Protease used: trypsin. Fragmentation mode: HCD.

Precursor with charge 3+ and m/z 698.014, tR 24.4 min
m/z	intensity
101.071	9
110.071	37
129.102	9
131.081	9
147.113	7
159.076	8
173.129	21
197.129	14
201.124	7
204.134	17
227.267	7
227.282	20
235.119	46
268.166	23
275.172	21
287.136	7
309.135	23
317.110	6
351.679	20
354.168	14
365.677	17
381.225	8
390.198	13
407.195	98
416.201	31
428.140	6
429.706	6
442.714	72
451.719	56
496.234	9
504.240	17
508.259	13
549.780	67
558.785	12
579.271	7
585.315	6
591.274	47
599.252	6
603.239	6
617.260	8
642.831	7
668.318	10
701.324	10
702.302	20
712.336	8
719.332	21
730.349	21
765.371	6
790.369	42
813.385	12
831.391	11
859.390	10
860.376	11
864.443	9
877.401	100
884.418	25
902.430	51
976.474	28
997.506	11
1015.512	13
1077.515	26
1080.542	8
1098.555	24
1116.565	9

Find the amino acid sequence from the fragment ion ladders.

For precursor m/z 698.014 and charge 3+: neutral mass 2091.020 Da.

Stepping through the y ions from the C-terminus, beginning from water plus a proton (19.018):
y1 147.113: +128.095 = K
y2 204.134: +57.021 = G
y3 275.172: +71.038 = A
y4 390.198: +115.026 = D
y5 504.240: +114.042 = N
y6 591.274: +87.034 = S
y7 719.332: +128.058 = Q
y8 790.369: +71.037 = A
y9 877.401: +87.032 = S
y10 976.474: +99.073 = V
y11 1077.515: +101.041 = T
Final y -> MH+: 1014.51 = unidentified residues

The b series goes from the N-terminus, and its starting value is a proton (1.007):
b2 235.119: +234.112 = a gap consistent with A + Y, or F + S, or H + P
b ion 617.260: +382.141 = unidentified residues
b ion 730.349: +113.089 = L/I
b ion 831.391: +101.042 = T
b ion 902.430: +71.039 = A
b ion 1015.512: +113.082 = L/I
b ion 1116.565: +101.053 = T

Combined: {234.112}{382.141}LTALTVSAQSNDAGK. These steps give only the mass of each gap. Any L could be I.

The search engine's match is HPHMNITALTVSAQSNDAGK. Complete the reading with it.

The gap of 234.112 is HP, calculated 234.112.
The gap of 382.141 is HMN, calculated 382.142.
The peptide's calculated mass is 2091.017 Da.

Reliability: 0.99
Fragment annotation: 101.071 is Imm-Q; 110.071 is Imm-H; 129.102 is y(1)-H2O; 131.081 is internal SA-CO; 147.113 is y(1); 159.076 is internal SA; 173.129 is internal TV-CO; 201.124 is internal TV; 204.134 is y(2); 235.119 is b(2); 275.172 is y(3); 287.136 is y(6)-H2O++; 309.135 is b(5)++; 317.110 is internal SND; 354.168 is b(3)-H2O; 365.677 is b(6)++; 390.198 is y(4); 407.195 is b(7)-H2O++; 416.201 is b(7)++; 442.714 is b(8)-H2O++; 451.719 is b(8)++; 496.234 is internal HMNI; 504.240 is y(5); 508.259 is b(9)++; 549.780 is b(10)-H2O++; 558.785 is b(10)++; 591.274 is y(6); 599.252 is b(5)-H2O; 617.260 is b(5); 642.831 is b(12)-H2O++; 701.324 is y(7)-H2O; 702.302 is y(7)-NH3; 712.336 is b(6)-H2O; 719.332 is y(7); 730.349 is b(6); 790.369 is y(8); 813.385 is b(7)-H2O; 831.391 is b(7); 859.390 is y(9)-H2O; 860.376 is y(9)-NH3; 877.401 is y(9); 884.418 is b(8)-H2O; 902.430 is b(8); 976.474 is y(10); 997.506 is b(9)-H2O; 1015.512 is b(9); 1077.515 is y(11); 1098.555 is b(10)-H2O; 1116.565 is b(10)